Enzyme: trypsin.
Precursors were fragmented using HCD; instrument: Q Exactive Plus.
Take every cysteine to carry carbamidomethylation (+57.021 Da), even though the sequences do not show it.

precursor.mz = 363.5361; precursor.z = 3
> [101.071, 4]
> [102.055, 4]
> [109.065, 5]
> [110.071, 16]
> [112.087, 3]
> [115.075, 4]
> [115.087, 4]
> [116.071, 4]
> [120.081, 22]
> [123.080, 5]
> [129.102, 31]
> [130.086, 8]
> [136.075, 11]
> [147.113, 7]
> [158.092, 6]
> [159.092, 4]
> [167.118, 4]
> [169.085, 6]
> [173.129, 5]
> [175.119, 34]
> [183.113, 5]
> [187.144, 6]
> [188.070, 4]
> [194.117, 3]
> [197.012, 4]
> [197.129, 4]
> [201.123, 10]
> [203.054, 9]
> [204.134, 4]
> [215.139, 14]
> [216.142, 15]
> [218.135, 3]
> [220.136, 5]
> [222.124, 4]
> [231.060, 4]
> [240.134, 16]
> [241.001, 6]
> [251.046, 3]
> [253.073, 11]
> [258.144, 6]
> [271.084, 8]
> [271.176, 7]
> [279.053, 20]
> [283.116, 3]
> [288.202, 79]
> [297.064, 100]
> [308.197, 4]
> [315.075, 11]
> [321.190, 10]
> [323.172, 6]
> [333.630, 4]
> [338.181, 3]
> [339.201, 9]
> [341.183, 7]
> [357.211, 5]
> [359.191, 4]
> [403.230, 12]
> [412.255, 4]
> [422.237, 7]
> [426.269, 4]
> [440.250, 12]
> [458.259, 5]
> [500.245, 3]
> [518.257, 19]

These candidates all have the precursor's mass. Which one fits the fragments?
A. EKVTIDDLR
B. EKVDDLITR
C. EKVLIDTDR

A
Ion types: b and y; matched: 7 for A, 3 for B and 3 for C.

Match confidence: 0.99
Peak annotations: 102.055 [a1], 112.087 [immonium R-NH3], 158.092 [y1-NH3], 175.119 [y1], 240.134 [b2-H2O], 258.144 [b2], 271.176 [y2-NH3], 288.202 [y2], 339.201 [b3-H2O], 357.211 [b3], 403.230 [y3], 440.250 [b4-H2O], 458.259 [b4], 500.245 [y4-H2O], 518.257 [y4]